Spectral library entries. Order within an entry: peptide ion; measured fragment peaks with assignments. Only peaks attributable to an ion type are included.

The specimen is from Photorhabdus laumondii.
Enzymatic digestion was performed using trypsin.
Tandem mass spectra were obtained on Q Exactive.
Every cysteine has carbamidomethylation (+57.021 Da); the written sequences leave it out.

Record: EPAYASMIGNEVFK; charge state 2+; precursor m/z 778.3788
136.076 / 1.000 immonium Y
1024.514 / 0.848 y9
1095.549 / 0.766 y10
693.357 / 0.605 y6
443.193 / 0.570 b4-18
207.113 / 0.518 int AY-28
806.442 / 0.438 y7
937.482 / 0.323 y8
514.230 / 0.288 b5-18
294.181 / 0.285 y2
120.081 / 0.263 immonium F
1258.617 / 0.200 y11
235.108 / 0.182 int AY
601.263 / 0.157 b6-18
1329.654 / 0.141 y12
147.113 / 0.137 y1
199.108 / 0.126 a2
393.250 / 0.116 y3
209.092 / 0.113 b2-18
129.103 / 0.110 y1-18
298.140 / 0.104 b3
169.097 / 0.102 int PA
332.161 / 0.099 int PAY
227.103 / 0.081 b2
636.340 / 0.075 y5
400.183 / 0.074 int GNEV
280.129 / 0.072 b3-18
522.296 / 0.071 y4
301.114 / 0.069 int GNE
130.086 / 0.062 y1-17
1077.533 / 0.062 y10-18
403.200 / 0.061 int PAYA
306.145 / 0.059 int AYA
461.205 / 0.056 b4
532.241 / 0.055 b5
1006.503 / 0.052 y9-18
656.322 / 0.048 y12-18^2+
322.141 / 0.047 int YAS
229.119 / 0.047 int EV
Probability correct: 99%

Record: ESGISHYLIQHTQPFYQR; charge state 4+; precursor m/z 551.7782
710.362 / 1.000 y5
466.241 / 0.804 y3
225.098 / 0.473 int SH
939.469 / 0.302 y7
838.419 / 0.287 y6
797.411 / 0.255 y12^2+
175.119 / 0.254 y1
199.071 / 0.246 b2-18
613.310 / 0.235 y4
606.642 / 0.204 y14^3+
715.880 / 0.193 y11^2+
303.178 / 0.190 y2
738.866 / 0.187 b13-18^2+
388.162 / 0.176 int SHY
355.685 / 0.174 y5^2+
1076.527 / 0.168 y8
663.342 / 0.161 y16^3+
674.837 / 0.151 b12-18^2+
788.908 / 0.141 y12-18^2+ 13C
594.286 / 0.131 y9-17^2+
538.767 / 0.129 y8^2+
577.629 / 0.111 y13^3+
614.321 / 0.108 y4 13C
197.104 / 0.107 int SH-28
869.411 / 0.094 b8-18
788.404 / 0.092 y12-18^2+
821.395 / 0.090 y6-17
189.088 / 0.089 a2
501.247 / 0.085 int ISHY
Probability correct: 99%

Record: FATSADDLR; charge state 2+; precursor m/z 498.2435
120.081 / 1.000 immonium F
191.118 / 0.559 a2
777.374 / 0.492 y7
288.203 / 0.477 y2
219.113 / 0.375 b2
676.326 / 0.277 y6
589.294 / 0.191 y5
848.412 / 0.128 y8
415.704 / 0.094 y8-18^2+
403.230 / 0.092 y3
518.258 / 0.089 y4
74.061 / 0.087 immonium T
175.119 / 0.067 y1
161.092 / 0.052 int TS-28
171.077 / 0.051 int TS-18
189.087 / 0.048 int TS
830.402 / 0.046 y8-18
380.186 / 0.039 y7-18^2+
173.092 / 0.038 int AT
489.239 / 0.034 p-18^2+
320.161 / 0.033 b3
389.186 / 0.023 y7^2+
759.365 / 0.020 y7-18
86.097 / 0.018 immonium L/I
159.077 / 0.016 int SA
145.097 / 0.016 int AT-28
302.151 / 0.015 b3-18
338.668 / 0.013 y6^2+
658.316 / 0.012 y6-18
158.093 / 0.012 y1-17
271.177 / 0.011 y2-17
Probability correct: 99%

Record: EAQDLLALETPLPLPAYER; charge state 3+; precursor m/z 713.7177
845.453 / 1.000 y7
635.315 / 0.452 y5
1055.590 / 0.422 y9
183.150 / 0.280 int PL-28
426.162 / 0.156 b4-18
211.144 / 0.155 int PL
741.379 / 0.148 b7
318.161 / 0.109 y5^2+
539.247 / 0.107 b5-18
423.230 / 0.086 y7^2+
670.342 / 0.076 b6
652.331 / 0.075 b6-18
854.464 / 0.074 b8
311.136 / 0.070 b3-18
958.538 / 0.070 y8
723.367 / 0.068 b7-18
243.134 / 0.058 int LE
557.258 / 0.055 b5
1156.638 / 0.052 y10
175.119 / 0.052 y1
748.400 / 0.046 y6
185.129 / 0.045 int LA
983.505 / 0.042 b9
213.087 / 0.041 int ET-18
413.240 / 0.039 int DLLA
528.301 / 0.037 y9^2+
342.203 / 0.035 int DLL
653.326 / 0.035 b6-18 13C
183.077 / 0.034 b2-18
244.093 / 0.034 int QD
1066.545 / 0.032 b10-18
618.289 / 0.032 y5-17
314.172 / 0.032 int ALE
444.173 / 0.031 b4
326.172 / 0.030 int LET-18
157.134 / 0.030 int LA-28
415.219 / 0.026 int ALET
578.822 / 0.026 y10^2+
312.192 / 0.025 int TPL
1285.681 / 0.024 y11
229.119 / 0.024 int DL
538.261 / 0.023 y4
173.092 / 0.023 a2
1084.551 / 0.023 b10
344.182 / 0.023 int LET
836.452 / 0.023 b8-18
200.103 / 0.023 int AQ
199.108 / 0.022 int TP
357.178 / 0.021 int QDL
231.098 / 0.021 int ET
298.213 / 0.020 int LLA
726.400 / 0.020 y13-18^2+
467.225 / 0.019 y3
427.256 / 0.018 int LALE
Probability correct: 99%